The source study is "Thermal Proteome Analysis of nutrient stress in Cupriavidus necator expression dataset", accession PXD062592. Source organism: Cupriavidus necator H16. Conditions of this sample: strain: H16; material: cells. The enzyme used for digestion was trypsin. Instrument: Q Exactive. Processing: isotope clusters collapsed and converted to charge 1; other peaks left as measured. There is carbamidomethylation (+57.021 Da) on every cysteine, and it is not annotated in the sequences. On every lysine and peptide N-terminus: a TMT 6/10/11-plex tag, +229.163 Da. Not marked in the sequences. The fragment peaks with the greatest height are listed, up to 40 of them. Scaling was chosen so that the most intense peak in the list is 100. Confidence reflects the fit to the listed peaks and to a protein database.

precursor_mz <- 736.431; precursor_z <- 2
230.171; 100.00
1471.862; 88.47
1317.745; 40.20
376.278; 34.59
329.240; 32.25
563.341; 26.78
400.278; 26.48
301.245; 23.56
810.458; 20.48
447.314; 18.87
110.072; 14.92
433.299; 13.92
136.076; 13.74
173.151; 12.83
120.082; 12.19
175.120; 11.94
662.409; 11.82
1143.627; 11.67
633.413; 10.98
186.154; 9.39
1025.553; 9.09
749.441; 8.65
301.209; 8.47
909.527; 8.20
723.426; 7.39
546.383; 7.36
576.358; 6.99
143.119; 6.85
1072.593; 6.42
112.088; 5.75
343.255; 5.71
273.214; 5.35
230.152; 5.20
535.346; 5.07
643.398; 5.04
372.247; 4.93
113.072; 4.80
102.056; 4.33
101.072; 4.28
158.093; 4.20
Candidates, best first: {"VAYVSFEAK": 0.99}
Modified residues: only the fixed ones | Bond coverage: 8 of 8 | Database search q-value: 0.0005 | Source protein: Tol-Pal system protein TolB (tolB, Q0K7W5) | Position in protein: 238-246 | Neutral mass: 1470.847 Da | Stretches of unproven order: none
Interpreted peaks:
| m/z | ion |
|---|---|
| 102.06 | immonium E |
| 120.08 | immonium F |
| 136.08 | immonium Y |
| 230.17 | intact tag |
| 301.25 | a1 |
| 329.24 | b1 |
| 376.28 | y1 |
| 400.28 | b2 |
| 447.31 | y2 |
| 535.35 | a3 |
| 563.34 | b3 |
| 576.36 | y3 |
| 662.41 | b4 |
| 723.43 | y4 |
| 749.44 | b5 |
| 810.46 | y5 |
| 909.53 | y6 |
| 1025.55 | b7 |
| 1072.59 | y7 |
| 1143.63 | y8 |
| 1471.86 | precursor |